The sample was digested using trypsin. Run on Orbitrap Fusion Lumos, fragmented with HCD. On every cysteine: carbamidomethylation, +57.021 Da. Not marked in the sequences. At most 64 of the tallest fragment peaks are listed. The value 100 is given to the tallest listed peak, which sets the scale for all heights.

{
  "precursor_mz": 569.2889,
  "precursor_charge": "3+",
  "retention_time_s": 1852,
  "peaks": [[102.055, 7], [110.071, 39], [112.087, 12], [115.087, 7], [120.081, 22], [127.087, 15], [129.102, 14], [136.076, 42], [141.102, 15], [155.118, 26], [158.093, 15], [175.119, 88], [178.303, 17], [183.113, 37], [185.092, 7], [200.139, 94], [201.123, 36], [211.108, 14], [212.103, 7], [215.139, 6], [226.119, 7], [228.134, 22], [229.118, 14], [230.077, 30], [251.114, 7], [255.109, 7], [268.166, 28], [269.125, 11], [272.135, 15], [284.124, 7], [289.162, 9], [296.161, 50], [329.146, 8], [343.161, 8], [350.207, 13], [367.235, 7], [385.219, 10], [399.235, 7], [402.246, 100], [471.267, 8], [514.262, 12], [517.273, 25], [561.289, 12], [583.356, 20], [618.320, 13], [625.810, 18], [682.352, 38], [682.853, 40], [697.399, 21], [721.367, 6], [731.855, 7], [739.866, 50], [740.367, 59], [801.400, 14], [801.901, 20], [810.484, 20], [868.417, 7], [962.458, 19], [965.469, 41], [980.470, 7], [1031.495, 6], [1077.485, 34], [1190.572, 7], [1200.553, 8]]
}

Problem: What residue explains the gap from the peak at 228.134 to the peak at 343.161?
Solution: The residue mass of aspartate (D) is 115.027, which matches the gap of 115.027.

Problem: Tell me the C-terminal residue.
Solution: Arginine [R].

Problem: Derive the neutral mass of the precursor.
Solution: The neutral mass is 1704.845 Da, from (m/z − 1.00728) × 3.

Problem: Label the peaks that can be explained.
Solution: 175.119 is y1; 289.162 is y2; 402.246 is y3; 517.273 is y4; 618.320 is y5; 868.417 is y7; 965.469 is y8; 561.289 is y9^2; 625.810 is y10^2; 682.352 is y11^2; 739.866 is y12^2; 228.134 is b2; 343.161 is b3; 158.093 is y1-NH3; 272.135 is y2-NH3; 385.219 is y3-NH3; 211.108 is b2-NH3; 200.139 is a2; 185.092 is int. PS; 201.123 is int. LD-CO; 229.118 is int. LD; 399.235 is int. IER; 514.262 is int. DIER; 102.055 is immonium E; 112.087 is immonium R-NH3; 136.076 is immonium Y; 682.853 is y11^2 13C; 740.367 is y12^2 13C

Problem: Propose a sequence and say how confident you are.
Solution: NLDIERPSYTN[Deamidated]LNR, confident, 99%

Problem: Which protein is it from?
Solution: Tubulin alpha chain (O3P69_000654, A0AAW0URJ6), residues 216 to 229 (shared; other genes: 2).

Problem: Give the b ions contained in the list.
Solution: b2 and b3.

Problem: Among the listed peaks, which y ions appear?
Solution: y1, y2, y3, y4, y5, y7, y8, y9, y10, y11 and y12.